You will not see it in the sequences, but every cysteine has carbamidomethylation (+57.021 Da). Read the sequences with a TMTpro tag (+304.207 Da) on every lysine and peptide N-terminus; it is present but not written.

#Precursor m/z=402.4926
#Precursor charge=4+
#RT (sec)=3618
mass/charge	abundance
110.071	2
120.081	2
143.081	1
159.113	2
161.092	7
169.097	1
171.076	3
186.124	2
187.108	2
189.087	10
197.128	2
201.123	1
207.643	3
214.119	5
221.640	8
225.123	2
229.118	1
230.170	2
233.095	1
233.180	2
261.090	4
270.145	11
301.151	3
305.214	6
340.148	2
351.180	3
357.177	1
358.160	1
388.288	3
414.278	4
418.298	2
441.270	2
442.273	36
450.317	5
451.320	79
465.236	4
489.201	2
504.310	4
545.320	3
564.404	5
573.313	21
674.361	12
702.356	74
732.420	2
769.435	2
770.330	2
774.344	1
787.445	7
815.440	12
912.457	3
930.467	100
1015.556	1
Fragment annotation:
* 110.07 = immonium H
* 201.12 = ID-CO internal
* 221.64 = b1 2+
* 229.12 = ID internal
* 233.10 = ME-CO internal
* 261.09 = ME internal
* 305.21 = tag ion
* 340.15 = EID-H2O internal
* 358.16 = EID internal
* 414.28 = a1
* 442.27 = b1
* 451.32 = y1
* 489.20 = MEID internal
* 545.32 = a2
* 564.40 = y2
* 573.31 = b2
* 674.36 = a3
* 702.36 = b3
* 787.45 = a4
* 815.44 = b4
* 912.46 = b5-H2O
* 930.47 = b5
Candidate: HMEIDIIK (prob. 99%)
Theoretical neutral mass: 1605.9409 Da | Mass error: +0.2 ppm | Share of listed intensity explained: 81% | Backbone bonds with an ion: 7 of 7 | Neutral mass: 1605.941 Da

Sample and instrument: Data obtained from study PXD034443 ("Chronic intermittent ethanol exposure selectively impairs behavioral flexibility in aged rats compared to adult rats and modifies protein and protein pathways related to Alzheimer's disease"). The sample was sourced from Rattus norvegicus. Sample conditions: material: hippocampus; time: aged (70 weeks old at start); tmt mix: ethanol gavage and water gavage rats; fraction: 3. Cleaved with trypsin. Which instrument? Q Exactive HF.